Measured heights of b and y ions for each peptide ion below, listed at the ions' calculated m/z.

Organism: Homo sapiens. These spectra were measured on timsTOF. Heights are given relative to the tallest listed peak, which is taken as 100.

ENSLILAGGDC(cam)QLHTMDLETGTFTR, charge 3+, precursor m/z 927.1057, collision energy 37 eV
331.125   21 [b3], 444.209   50 [b4], 557.293   66 [b5], 670.377   32 [b6], 682.352   72 [y6]
741.414   40 [b7], 798.436   53 [b8], 811.394   13 [y7], 928.419   100 [b17²⁺], 970.484   50 [b10]
991.441   40 [y17²⁺], 1019.951   61 [y18²⁺], 1039.505   34 [y9], 1055.470   82 [y19²⁺], 1112.012   18 [y20²⁺]
1168.554   57 [y21²⁺], 1170.546   39 [y10], 1268.612   32 [y23²⁺]

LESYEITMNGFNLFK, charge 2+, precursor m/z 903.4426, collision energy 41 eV
243.134   69 [b2], 330.166   73 [b3], 407.265   86 [y3], 493.229   42 [b4], 622.272   27 [b5]
668.377   52 [y5], 725.398   84 [y6], 735.356   23 [b6], 836.404   63 [b7], 839.441   34 [y7]
970.482   20 [y8], 1071.529   100 [y9], 1184.613   50 [y10], 1313.656   63 [y11], 1659.772   77 [b14]

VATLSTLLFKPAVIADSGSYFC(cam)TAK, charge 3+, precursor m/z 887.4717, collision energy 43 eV
272.160   81 [b3], 385.245   45 [b4], 472.277   14 [b5], 479.228   25 [y4], 510.726   25 [y9²⁺]
573.324   88 [b6], 586.358   44 [b11²⁺], 603.758   70 [y11²⁺], 626.297   63 [y5], 660.300   42 [y12²⁺]
671.411   72 [b13²⁺], 686.408   65 [b7], 789.360   34 [y6], 793.880   67 [y15²⁺], 799.492   20 [b8]
857.927   63 [y16²⁺], 876.392   50 [y7], 931.461   21 [y17²⁺], 933.413   100 [y8], 946.561   40 [b9]
988.003   70 [y18²⁺], 1020.445   50 [y9], 1044.545   16 [y19²⁺], 1074.656   47 [b10], 1095.069   42 [y20²⁺]
1135.472   60 [y10], 1138.585   46 [y21²⁺], 1171.708   12 [b11], 1195.127   30 [y22²⁺], 1206.510   16 [y11]
1242.746   24 [b12], 1245.651   22 [y23²⁺], 1281.170   17 [y24²⁺], 1319.594   35 [y12], 1341.814   18 [b13]
1454.898   30 [b14], 1586.752   18 [y15]

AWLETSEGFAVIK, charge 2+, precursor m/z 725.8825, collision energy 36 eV
258.124   82 [b2], 371.208   76 [b3], 601.298   69 [b5], 634.392   100 [y6], 688.330   42 [b6]
763.435   48 [y7], 850.467   44 [y8], 951.515   99 [y9], 1080.557   58 [y10], 1193.641   56 [y11]
1304.652   46 [b12]

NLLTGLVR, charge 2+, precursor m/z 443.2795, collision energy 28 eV
228.134   9 [b2], 274.187   17 [y2], 341.218   14 [b3], 387.271   14 [y3], 444.293   24 [y4]
499.287   8 [b5], 545.341   100 [y5], 658.425   74 [y6], 771.509   10 [y7]

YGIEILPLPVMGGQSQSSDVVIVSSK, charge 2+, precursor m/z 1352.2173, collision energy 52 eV
463.219   100 [b4], 533.329   42 [y5], 576.303   42 [b5], 632.398   57 [y6], 689.387   43 [b6]
731.466   35 [y7], 899.524   51 [b8], 1095.645   25 [b10]

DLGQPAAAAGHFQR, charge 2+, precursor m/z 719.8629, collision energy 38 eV
229.118   22 [b2], 286.140   43 [b3], 303.178   14 [y2], 414.198   28 [b4], 450.246   44 [y3]
511.251   38 [b5], 582.288   45 [b6], 587.305   24 [y4], 644.326   42 [y5], 653.325   20 [b7]
715.363   30 [y6], 724.362   13 [b8], 786.401   52 [y7], 795.400   11 [b9], 857.438   36 [y8]
928.475   36 [y9], 989.480   21 [b11], 1025.528   100 [y10], 1153.586   16 [y11]